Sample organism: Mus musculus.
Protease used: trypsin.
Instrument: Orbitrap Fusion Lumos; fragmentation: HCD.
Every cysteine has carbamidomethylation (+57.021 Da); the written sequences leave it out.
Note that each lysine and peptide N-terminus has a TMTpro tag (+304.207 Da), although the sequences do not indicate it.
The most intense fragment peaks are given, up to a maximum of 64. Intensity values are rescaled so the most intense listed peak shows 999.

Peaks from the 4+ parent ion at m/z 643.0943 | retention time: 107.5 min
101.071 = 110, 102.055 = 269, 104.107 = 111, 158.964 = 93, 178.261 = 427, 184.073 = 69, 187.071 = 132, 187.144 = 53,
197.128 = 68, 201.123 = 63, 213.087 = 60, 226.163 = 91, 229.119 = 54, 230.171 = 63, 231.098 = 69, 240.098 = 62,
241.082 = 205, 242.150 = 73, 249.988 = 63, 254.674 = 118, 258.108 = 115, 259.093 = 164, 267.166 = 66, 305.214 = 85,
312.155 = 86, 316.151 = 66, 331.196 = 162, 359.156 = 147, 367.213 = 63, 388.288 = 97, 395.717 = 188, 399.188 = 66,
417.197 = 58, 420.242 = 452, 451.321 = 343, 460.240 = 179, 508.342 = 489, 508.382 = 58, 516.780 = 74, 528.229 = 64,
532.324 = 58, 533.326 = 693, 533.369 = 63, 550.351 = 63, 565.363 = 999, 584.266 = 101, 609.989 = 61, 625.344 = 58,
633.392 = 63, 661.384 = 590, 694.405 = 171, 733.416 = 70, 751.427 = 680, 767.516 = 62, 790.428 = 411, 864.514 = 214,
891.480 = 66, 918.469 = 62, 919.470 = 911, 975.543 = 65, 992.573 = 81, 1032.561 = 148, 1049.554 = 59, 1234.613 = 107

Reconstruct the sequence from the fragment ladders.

A neutral mass of 2568.348 Da follows from the precursor at m/z 643.0943 with charge 4+.

Reading the y ions from the C-terminus, with water plus a proton (19.018) as the start:
y1 451.321: +432.303 = K(+304.21)
y2 508.342: +57.021 = G
y3 565.363: +57.021 = G
y4 694.405: +129.042 = E
y5 751.427: +57.022 = G
y6 864.514: +113.087 = L/I
y7 992.573: +128.059 = Q
Mass difference, last y ion to MH+: 1576.78 = a gap, left open

b-ion ladder, read starting at the N-terminus, from a single proton (1.007):
b1 420.242: +419.235 = a mass that would fit D, after taking off the terminal +304.21
b2 533.326: +113.084 = L/I
b3 661.384: +128.058 = Q
b4 790.428: +129.044 = E
b5 919.470: +129.042 = E
b6 1032.561: +113.091 = L/I
b8 1234.613: +202.052 = a gap (could be D + S, in either order)

b 1234.613 plus y 992.573 differs from the neutral mass plus two protons by 343.18 = a gap, left open

Sequence with mass gaps: (419.235 Da)LQEEL(202.052 Da)(343.18 Da)QLGEGGK. Read L as L or I.

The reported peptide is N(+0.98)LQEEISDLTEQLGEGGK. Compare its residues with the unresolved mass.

Gap 419.235 -> (+304.21)-N(+0.98) (419.234)
Gap 202.052 -> SD (202.059)
Gap 343.18 -> LTE (343.174)
The whole peptide comes to 2568.342 Da, against 2568.348 measured.

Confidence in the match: 0.99
Annotated peaks: 101.071 = imm Q; 102.055 = imm E; 187.071 = internal GE; 201.123 = internal IS; 213.087 = internal TE-H2O; 226.163 = y1^2; 229.119 = internal DL; 231.098 = internal TE; 240.098 = internal QE-H2O; 241.082 = internal EE-H2O; 242.150 = internal LQ; 254.674 = y2^2; 258.108 = internal QE; 259.093 = internal EE; 305.214 = intact tag; 316.151 = internal ISD; 359.156 = internal TEQ; 367.213 = y5-H2O^2; 417.197 = internal SDLT; 420.242 = b1; 451.321 = y1; 508.342 = y2; 533.326 = b2; 565.363 = y3; 633.392 = a3; 661.384 = b3; 694.405 = y4; 733.416 = y5-H2O; 751.427 = y5; 790.428 = b4; 864.514 = y6; 891.480 = a5; 919.470 = b5; 975.543 = y7-NH3; 992.573 = y7; 1032.561 = b6; 1234.613 = b8